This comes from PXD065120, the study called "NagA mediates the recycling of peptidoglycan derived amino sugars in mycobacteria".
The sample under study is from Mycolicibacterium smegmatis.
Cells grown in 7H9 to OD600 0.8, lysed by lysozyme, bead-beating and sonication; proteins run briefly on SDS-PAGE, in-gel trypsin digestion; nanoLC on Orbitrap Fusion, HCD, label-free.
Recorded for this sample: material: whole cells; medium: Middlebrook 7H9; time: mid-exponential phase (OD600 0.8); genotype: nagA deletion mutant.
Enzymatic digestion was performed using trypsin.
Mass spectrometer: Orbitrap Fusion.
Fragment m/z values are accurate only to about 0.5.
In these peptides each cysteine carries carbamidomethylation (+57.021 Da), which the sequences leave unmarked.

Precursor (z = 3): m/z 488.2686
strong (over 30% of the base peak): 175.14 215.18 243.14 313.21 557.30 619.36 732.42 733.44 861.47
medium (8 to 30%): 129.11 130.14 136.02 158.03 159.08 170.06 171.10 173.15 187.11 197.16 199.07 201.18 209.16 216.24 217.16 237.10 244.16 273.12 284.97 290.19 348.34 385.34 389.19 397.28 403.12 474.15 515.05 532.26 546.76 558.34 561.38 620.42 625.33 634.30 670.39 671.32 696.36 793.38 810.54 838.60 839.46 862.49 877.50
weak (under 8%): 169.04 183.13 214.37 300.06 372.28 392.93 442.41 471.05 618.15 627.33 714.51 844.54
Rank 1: VRWDLPAHVVDR
Certainty: high
Modified residues: none
Chemical formula: C66H103N21O17
Calculated monoisotopic mass: 1461.7841 Da
Explained intensity: 30%
Bond coverage: 8 of 11
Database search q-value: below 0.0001
Protein: Methionyl-tRNA formyltransferase (fmt, A0QWU2)
Location: 212-223
Marked peaks: 175.14 y1, 290.19 y2, 389.19 y3, 625.33 y5, 313.21 y5++, 696.36 y6, 793.38 y7, 397.28 y7++, 442.41 b3, 557.30 b4, 670.39 b5, 838.60 b7, 273.12 y2-NH3, 372.28 y3-NH3, 159.08 imm. W, 558.34 b4 iso1, 671.32 b5 iso1, 839.46 b7 iso1